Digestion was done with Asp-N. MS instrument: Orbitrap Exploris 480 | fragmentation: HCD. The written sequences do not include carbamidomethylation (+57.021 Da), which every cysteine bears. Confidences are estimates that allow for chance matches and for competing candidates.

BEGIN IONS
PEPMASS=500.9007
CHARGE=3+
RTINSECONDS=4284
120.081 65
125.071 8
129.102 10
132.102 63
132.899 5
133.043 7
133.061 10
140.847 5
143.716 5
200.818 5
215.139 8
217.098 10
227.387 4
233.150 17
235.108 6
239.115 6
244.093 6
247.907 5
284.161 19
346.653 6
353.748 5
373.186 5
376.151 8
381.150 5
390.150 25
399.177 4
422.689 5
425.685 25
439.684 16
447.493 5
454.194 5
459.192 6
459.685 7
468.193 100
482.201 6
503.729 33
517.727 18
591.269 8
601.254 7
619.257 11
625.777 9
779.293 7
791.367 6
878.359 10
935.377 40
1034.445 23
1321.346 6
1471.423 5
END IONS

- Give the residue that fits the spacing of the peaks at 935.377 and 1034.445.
  The separation is 99.068, consistent with valine (V) at residue mass 99.068.

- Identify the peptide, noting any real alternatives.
  #1 DQHTHCVGVFSTL (0.99)

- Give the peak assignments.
  120.08 -> imm F | 132.10 -> y1 | 133.04 -> imm C(cam) | 215.14 -> y2-H2O | 217.10 -> int FS-H2O | 233.15 -> y2 | 235.11 -> int FS | 239.12 -> int HT | 244.09 -> b2 | 381.15 -> b3 | 390.15 -> b6²⁺ | 439.68 -> b7²⁺ | 459.19 -> b8-H2O²⁺ | 459.69 -> b8-NH3²⁺ | 468.19 -> b8²⁺ | 482.20 -> b4 | 517.73 -> b9²⁺ | 591.27 -> b10²⁺ | 601.25 -> b5-H2O | 619.26 -> b5 | 625.78 -> b11-H2O²⁺ | 779.29 -> b6 | 878.36 -> b7 | 935.38 -> b8 | 1034.45 -> b9

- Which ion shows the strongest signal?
  Peak at m/z 468.193, assigned b8²⁺: the first 8 residues (DQHTHCVG), charge 2+.

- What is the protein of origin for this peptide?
  Exocyst complex component 5 (LOC113498617, A0A7E5W1L0), residues 88 to 100.

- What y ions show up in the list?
  y1 and y2.

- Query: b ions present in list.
  b2, b3, b4, b5, b6, b7, b8, b9 and b10.